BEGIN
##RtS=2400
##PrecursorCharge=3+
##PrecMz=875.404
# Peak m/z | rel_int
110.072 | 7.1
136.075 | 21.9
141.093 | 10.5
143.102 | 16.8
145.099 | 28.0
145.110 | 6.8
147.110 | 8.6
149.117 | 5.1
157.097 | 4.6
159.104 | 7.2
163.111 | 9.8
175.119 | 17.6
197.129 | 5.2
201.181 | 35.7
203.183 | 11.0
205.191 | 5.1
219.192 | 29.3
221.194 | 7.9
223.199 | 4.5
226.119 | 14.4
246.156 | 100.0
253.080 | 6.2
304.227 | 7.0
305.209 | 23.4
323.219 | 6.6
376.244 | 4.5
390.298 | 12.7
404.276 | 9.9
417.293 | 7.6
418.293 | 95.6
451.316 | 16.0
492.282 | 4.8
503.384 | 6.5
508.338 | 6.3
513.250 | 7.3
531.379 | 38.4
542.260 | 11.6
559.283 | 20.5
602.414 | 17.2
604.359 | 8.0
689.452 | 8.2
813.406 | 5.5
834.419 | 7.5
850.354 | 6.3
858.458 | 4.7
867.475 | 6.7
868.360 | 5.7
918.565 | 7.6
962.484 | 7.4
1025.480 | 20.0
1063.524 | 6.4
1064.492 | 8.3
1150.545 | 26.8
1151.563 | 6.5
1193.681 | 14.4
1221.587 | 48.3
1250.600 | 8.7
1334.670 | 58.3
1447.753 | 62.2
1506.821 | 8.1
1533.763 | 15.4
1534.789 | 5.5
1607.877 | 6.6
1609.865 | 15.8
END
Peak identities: 451.316 -> y1; 813.406 -> y4; 1025.480 -> y6; 513.250 -> y6^2+; 1250.600 -> y8; 868.360 -> b8; 1064.492 -> b10; 850.354 -> b8-H2O; 136.075 -> Imm-Y
Proposed peptides:
#1 C[+57.0215]PAEDPPTPVYFPQPDDC[+57.0215]SK[+304.2054], probability 0.70
#2 something unlisted, probability 0.30
Observed mass: 2623.190 Da

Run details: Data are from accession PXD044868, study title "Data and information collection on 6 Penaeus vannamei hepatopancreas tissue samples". The origin of the sample is Penaeus vannamei. Experimental condition: material: hepatopancreas; treatment: white spot syndrome virus infection; time: 12 h post infection. The enzyme used for digestion was trypsin. Data were collected on Q Exactive HF.